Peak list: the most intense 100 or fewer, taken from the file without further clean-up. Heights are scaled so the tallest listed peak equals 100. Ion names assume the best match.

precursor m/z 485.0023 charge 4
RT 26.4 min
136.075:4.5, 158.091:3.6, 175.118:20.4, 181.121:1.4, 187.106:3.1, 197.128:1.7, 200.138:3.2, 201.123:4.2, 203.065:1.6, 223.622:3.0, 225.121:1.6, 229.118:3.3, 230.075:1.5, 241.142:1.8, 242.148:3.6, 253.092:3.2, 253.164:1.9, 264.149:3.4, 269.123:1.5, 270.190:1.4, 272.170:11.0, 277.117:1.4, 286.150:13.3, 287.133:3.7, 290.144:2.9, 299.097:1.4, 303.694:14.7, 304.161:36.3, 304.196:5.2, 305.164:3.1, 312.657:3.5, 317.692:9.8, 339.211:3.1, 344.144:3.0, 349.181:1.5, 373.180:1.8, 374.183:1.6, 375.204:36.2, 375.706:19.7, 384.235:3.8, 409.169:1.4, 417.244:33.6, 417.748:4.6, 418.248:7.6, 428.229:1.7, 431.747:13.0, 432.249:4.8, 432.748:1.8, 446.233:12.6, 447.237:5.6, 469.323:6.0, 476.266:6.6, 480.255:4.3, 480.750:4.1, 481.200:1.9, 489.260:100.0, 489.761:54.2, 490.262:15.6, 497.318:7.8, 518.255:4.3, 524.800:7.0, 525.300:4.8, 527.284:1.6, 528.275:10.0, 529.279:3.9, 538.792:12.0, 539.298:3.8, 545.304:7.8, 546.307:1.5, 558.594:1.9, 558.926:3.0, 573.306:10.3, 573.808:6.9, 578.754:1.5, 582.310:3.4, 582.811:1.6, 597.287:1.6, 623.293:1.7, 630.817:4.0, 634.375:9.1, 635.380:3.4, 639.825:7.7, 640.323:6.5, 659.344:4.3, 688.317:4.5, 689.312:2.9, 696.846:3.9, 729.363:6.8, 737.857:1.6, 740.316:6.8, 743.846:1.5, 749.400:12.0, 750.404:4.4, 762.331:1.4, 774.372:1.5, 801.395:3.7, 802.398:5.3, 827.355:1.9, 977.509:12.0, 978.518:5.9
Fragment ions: 175.118 [y1], 304.161 [y2], 417.244 [y3], 545.304 [y4], 659.344 [y5], 774.372 [y6], 270.190 [b2], 384.235 [b3], 497.318 [b4], 634.375 [b5], 317.692 [b5^2], 749.400 [b6], 375.204 [b6^2], 431.747 [b7^2], 977.509 [b8], 489.260 [b8^2], 538.792 [b9^2], 582.310 [b10^2], 639.825 [b11^2], 696.846 [b12^2], 158.091 [y1-NH3], 286.150 [y2-H2O], 287.133 [y2-NH3], 528.275 [y4-NH3], 264.149 [y4-H2O^2], 253.164 [b2-NH3], 480.255 [b8-H2O^2], 573.306 [b10-H2O^2], 630.817 [b11-H2O^2], 469.323 [a4], 187.106 [internal VS], 201.123 [internal DL-CO], 203.065 [internal SD], 229.118 [internal DL], 230.075 [internal DN], 242.148 [internal QL], 253.092 [internal HD], 344.144 [internal DLD], 481.200 [internal HDLD], 305.164 [y2 isotope], 375.706 [b6^2 isotope], 418.248 [y3 isotope], 432.249 [b7^2 isotope], 432.748 [b7^2 2nd isotope], 489.761 [b8^2 isotope], 490.262 [b8^2 2nd isotope], 529.279 [y4-NH3 isotope], 539.298 [b9^2 isotope], 546.307 [y4 isotope], 573.808 [b10-H2O^2 isotope], 582.811 [b10^2 isotope], 635.380 [b5 isotope], 640.323 [b11^2 isotope], 750.404 [b6 isotope], 978.518 [b8 isotope]
Possible sequences:
1. LRNLHDLDVSDNQLER (confidence 99%)
Chemical formula: C80H133N27O29
Share of listed intensity explained: 77%
From protein: Vasorin (VASN, Q6EMK4)
Protein's organism: Homo sapiens
Observed mass: 1935.980 Da
Order taken from the database: L1-R2

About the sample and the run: The sample material stems from Homo sapiens. The digest was prepared with trypsin. Fragment spectra were generated by HCD and measured on Q Exactive.